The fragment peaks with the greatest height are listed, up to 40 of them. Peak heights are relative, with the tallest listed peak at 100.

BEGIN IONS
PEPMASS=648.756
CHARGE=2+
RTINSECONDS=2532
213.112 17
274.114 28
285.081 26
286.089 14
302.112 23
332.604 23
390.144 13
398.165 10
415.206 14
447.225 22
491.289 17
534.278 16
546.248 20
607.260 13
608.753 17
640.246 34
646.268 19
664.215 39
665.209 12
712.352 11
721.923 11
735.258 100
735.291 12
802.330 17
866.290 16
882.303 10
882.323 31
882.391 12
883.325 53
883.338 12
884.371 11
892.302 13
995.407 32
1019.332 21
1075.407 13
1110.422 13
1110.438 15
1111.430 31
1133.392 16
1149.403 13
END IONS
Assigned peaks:
- a2, 274.114
- b2, 302.112
- y2, 390.144
- b3, 415.206
- internal-DLFA, 447.225
- p-NH3++, 640.246
- y4, 664.215
- y5, 735.258
- y6, 882.323
- y7, 995.407
- y8, 1110.438
- b8-NH3, 1133.392
Rank 1: WDLFAC[Carbamidomethyl]NY[Phospho]K, fairly high
Modified residues: carbamidomethylation on C6 and phosphorylation on Y8; Formula: C57H78N13O18PS; Share of listed intensity explained: 44%; Backbone bonds with an ion: 6 of 8; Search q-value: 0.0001; Protein: Cohesin subunit SA-2 (STAG2, Q8N3U4); Position in protein: 706-714; Order not fixed by the main ion series: C6-N7, Y8-K9

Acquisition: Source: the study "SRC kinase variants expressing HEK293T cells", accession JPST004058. The sample was prepared from Homo sapiens. Conditions of this sample: strain: HEK293T; material: cell lysate; extract: TiO2 phosphopeptide enrichment. The digesting enzyme was trypsin.